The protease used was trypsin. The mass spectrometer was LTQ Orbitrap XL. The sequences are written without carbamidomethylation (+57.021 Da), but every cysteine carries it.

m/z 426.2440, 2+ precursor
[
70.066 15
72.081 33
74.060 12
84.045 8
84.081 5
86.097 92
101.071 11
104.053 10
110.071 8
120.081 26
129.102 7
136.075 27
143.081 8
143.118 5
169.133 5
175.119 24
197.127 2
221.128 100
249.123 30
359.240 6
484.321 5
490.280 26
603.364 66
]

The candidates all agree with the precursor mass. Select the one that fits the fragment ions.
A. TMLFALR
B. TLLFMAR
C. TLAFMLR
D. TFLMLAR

D, TFLMLAR.

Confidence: 95%
Fragment annotation: 74.06 a1, 86.10 Imm-L/I, 104.05 Imm-M, 120.08 Imm-F, 175.12 y1, 221.13 a2, 249.12 b2, 359.24 y3, 490.28 y4, 603.36 y5